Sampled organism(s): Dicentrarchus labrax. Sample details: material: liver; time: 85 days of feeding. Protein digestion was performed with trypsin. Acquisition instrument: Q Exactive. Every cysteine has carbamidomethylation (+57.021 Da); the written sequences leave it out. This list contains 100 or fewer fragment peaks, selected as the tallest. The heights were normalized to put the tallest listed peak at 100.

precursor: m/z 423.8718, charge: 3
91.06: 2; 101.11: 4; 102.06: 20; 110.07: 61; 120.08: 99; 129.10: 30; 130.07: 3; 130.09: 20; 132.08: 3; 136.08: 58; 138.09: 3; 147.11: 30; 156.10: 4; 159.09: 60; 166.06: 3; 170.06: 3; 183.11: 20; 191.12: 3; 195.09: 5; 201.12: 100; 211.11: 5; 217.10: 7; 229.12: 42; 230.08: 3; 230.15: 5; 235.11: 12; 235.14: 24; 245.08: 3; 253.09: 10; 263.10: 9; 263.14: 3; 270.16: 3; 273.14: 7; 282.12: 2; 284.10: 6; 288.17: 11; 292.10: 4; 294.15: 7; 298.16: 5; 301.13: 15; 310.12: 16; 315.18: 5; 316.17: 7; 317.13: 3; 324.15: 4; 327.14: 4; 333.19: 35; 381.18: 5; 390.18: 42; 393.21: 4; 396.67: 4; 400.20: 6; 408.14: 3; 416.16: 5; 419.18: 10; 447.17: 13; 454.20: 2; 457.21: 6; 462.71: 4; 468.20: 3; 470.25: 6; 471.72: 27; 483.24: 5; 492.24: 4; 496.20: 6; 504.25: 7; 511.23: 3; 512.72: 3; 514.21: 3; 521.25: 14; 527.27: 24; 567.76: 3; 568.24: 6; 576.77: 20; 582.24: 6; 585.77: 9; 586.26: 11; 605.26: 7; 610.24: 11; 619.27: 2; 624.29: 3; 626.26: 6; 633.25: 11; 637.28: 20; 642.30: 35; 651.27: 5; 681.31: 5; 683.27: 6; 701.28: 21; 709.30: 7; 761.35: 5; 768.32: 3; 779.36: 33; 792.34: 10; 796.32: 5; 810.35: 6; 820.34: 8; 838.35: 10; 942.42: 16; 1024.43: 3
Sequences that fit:
- VEVYHDGHWK, probability 0.99
Explained intensity: 65%; Cleavages seen: 9 of 9; Protein's organism: Dicentrarchus labrax; Order not fixed by the main ion series: none
Fragment annotation: 201.12: a2 | 110.07: imm H | 159.09: imm W | 136.08: imm Y | 229.12: b2 | 390.18: y6(2+) | 333.19: y2 | 642.30: y5 | 779.36: y6 | 129.10: y1-H2O | 147.11: y1 | 471.72: y7(2+) | 527.27: y4 | 235.14: int VY-CO | 102.06: imm E | 576.77: y9-H2O(2+) | 130.09: y1-NH3 | 310.12: int HDG | 942.42: y7 | 301.13: int YH | 521.25: y8(2+) | 447.17: int HDGH | 253.09: int HD | 585.77: y9(2+) | 273.14: int YH-CO | 316.17: y2-NH3 | 400.20: int VYH | 470.25: y3 | 496.20: int DGHW | 381.18: y6-H2O(2+) | 416.16: int YHD | 195.09: int GH | 211.11: b2-H2O | 761.35: y6-H2O | 315.18: y2-H2O | 462.71: y7-H2O(2+) | 324.15: int HW | 101.11: imm K | 624.29: y5-H2O | 263.14: int VY